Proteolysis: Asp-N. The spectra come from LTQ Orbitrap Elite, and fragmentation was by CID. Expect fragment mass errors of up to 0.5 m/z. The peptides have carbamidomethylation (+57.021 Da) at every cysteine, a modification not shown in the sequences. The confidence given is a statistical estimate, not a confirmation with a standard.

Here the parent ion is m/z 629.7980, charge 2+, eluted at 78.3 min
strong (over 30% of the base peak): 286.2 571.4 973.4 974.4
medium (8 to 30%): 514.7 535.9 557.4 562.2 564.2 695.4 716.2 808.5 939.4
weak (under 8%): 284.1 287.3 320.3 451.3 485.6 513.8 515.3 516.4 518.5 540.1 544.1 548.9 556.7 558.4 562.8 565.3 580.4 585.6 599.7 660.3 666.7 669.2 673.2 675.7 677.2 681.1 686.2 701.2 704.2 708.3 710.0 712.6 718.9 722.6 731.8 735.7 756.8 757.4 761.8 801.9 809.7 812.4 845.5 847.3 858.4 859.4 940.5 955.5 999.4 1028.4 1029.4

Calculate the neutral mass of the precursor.
The neutral mass is 1257.581 Da, from (m/z − 1.00728) × 2.

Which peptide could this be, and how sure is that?
DGFMIHSGQPAV
Probability correct: 0.99

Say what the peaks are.
571.4 = b_11++; 973.4 = b_9+; 286.2 = y_3+; 974.4 = b_9+ 13C; 695.4 = y_7+; 535.9 = b_10++; 808.5 = y_8+; 564.2 = b_5+; 939.4 = y_9+; 701.2 = b_6+; 451.3 = b_4+; 940.5 = y_9+ 13C; 955.5 = b_9-H2O+; 565.3 = b_5+ 13C